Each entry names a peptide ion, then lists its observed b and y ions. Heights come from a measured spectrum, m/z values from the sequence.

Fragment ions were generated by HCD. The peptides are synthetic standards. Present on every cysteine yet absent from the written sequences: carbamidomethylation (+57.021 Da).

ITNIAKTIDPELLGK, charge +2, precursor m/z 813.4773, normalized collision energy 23
- 147.113:480 "y1"
- 204.134:2286 "y2"
- 215.139:283 "b2"
- 317.218:1470 "y3"
- 329.182:1740 "b3"
- 430.302:869 "y4"
- 442.266:1862 "b4"
- 513.303:1694 "b5"
- 592.848:220 "y11^2"
- 598.830:637 "b11^2"
- 641.398:735 "b6"
- 649.390:421 "y12^2"
- 655.372:831 "b12^2"
- 656.398:10000 "y6"
- 706.411:1913 "y13^2"
- 711.914:291 "b13^2"
- 740.424:197 "b14^2"
- 742.446:739 "b7"
- 756.935:1039 "y14^2"
- 771.425:1290 "y7"
- 855.530:680 "b8"
- 884.509:1036 "y8"
- 970.557:6958 "b9"
- 985.556:2566 "y9"
- 1113.651:1835 "y10"
- 1184.688:2217 "y11"
- 1196.652:654 "b11"
- 1297.773:212 "y12"
- 1309.736:652 "b12"
- 1411.816:120 "y13"
- 1422.820:718 "b13"
- 1479.842:183 "b14"

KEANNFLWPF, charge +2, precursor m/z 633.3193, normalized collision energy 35
- 166.086:146 "y1"
- 258.145:58 "b2"
- 263.139:10000 "y2"
- 279.138:22 "b5^2"
- 329.182:67 "b3"
- 352.672:54 "b6^2"
- 409.214:19 "b7^2"
- 443.225:66 "b4"
- 449.218:380 "y3"
- 502.253:68 "b8^2"
- 550.780:28 "b9^2"
- 557.268:194 "b5"
- 562.302:8 "y4"
- 704.336:288 "b6"
- 817.420:624 "b7"
- 1003.500:690 "b8"

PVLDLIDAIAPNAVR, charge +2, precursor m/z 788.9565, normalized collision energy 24
- 175.119:2457 "y1"
- 310.213:2305 "b3"
- 425.239:5566 "b4"
- 538.324:4736 "b5"
- 556.320:8379 "y5"
- 627.357:9497 "y6"
- 651.408:3125 "b6"
- 740.430:5015 "y14^2"
- 740.441:5015 "y7"
- 766.435:1826 "b7"
- 811.478:3420 "y8"
- 837.472:3030 "b8"
- 926.505:10000 "y9"
- 950.556:3142 "b9"
- 1021.593:3809 "b10"
- 1039.589:4404 "y10"
- 1152.674:2037 "y11"
- 1267.700:2223 "y12"

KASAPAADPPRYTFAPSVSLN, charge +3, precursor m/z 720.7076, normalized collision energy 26
- 133.061:7334 "y1"
- 200.139:426 "b2"
- 228.134:541 "b5^2"
- 246.145:2242 "y2"
- 333.177:1550 "y3"
- 358.208:826 "b4"
- 432.245:780 "y4"
- 616.330:1371 "y6"
- 663.844:739 "b13^2"
- 676.354:426 "y12^2"
- 687.367:594 "y7"
- 712.362:6963 "b8"
- 724.880:481 "y13^2"
- 737.378:1879 "b14^2"
- 772.896:10000 "b15^2"
- 809.415:404 "b9"
- 821.423:410 "b16^2"
- 834.436:638 "y8"
- 864.939:3860 "b17^2"
- 906.468:615 "b10"
- 914.473:4753 "b18^2"
- 935.483:637 "y9"
- 957.989:6162 "b19^2"
- 1014.531:2544 "b20^2"
- 1016.510:469 "y20^2"

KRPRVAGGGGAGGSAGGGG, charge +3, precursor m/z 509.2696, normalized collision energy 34
- 133.061:6494 "y2"
- 190.082:2754 "y3"
- 247.104:3091 "y4"
- 318.141:786 "y5"
- 468.778:446 "b10^2"
- 504.297:2269 "b11^2"
- 532.807:1553 "b12^2"
- 561.318:5317 "b13^2"
- 604.834:7124 "b14^2"
- 640.353:8647 "b15^2"
- 668.863:10000 "b16^2"
- 697.374:8750 "b17^2"